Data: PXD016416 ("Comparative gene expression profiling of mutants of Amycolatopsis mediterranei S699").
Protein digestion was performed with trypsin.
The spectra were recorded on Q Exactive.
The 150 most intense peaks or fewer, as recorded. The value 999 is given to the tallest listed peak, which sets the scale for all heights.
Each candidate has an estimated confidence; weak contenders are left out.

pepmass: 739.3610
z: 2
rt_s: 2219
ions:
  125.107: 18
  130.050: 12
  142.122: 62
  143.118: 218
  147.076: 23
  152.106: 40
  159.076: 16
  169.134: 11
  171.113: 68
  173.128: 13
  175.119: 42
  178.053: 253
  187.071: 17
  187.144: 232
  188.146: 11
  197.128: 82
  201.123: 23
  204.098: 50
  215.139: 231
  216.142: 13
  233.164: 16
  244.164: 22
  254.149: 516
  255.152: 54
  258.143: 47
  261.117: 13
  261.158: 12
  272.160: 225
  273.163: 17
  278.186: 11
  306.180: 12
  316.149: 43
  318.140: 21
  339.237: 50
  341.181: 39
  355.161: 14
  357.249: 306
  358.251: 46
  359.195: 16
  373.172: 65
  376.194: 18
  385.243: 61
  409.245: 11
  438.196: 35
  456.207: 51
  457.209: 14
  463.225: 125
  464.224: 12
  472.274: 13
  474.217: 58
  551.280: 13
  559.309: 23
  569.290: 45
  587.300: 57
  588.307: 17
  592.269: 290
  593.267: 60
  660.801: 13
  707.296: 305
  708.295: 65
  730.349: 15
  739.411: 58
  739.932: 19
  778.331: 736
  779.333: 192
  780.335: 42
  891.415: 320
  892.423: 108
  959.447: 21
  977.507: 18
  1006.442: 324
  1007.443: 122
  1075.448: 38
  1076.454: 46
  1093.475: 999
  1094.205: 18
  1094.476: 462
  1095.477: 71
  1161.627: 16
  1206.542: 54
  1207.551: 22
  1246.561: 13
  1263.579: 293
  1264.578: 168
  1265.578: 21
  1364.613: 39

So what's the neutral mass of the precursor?
1476.707 Da = 2 × (m/z − 1.00728).

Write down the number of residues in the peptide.
Length: 14 residues.

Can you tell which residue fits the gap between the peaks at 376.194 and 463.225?
Gap of 87.031 observed, consistent with residue mass 87.032 for serine (S).

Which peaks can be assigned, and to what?
1093.475 y10, 778.331 y7, 254.149 b3-H2O, 1094.476 y10 isotope, 1006.442 y9, 891.415 y8, 357.249 a4, 707.296 y6, 1263.579 y12, 592.269 y5, 187.144 a2, 215.139 b2, 272.160 b3, 143.118 GI-CO internal, 779.333 y7 isotope, 1264.578 y12 isotope, 463.225 y4, 1007.443 y9 isotope, 892.423 y8 isotope, 197.128 b2-H2O, 1095.477 y10 2nd isotope, 171.113 GI internal, 373.172 GISD internal, 708.295 y6 isotope, 385.243 b4, 593.267 y5 isotope, 587.300 b6, 255.152 b3-H2O isotope, 258.143 GIS internal, 1076.454 y10-NH3, 358.251 a4 isotope, 569.290 b6-H2O, 316.149 ISD internal, 175.119 y1, 780.335 y7 2nd isotope, 201.123 IS internal, 559.309 a6, 244.164 a3, 1265.578 y12 2nd isotope, 376.194 y3, 187.071 AD internal, 273.163 b3 isotope, 588.307 b6 isotope, 159.076 TG internal, 730.349 precursor-H2O^2, 216.142 b2 isotope, 1246.561 y12-NH3, 472.274 b5, 173.128 IS-CO internal, 464.224 y4 isotope, 188.146 a2 isotope

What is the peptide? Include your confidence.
{"LTGISDIADESNSR": 0.99}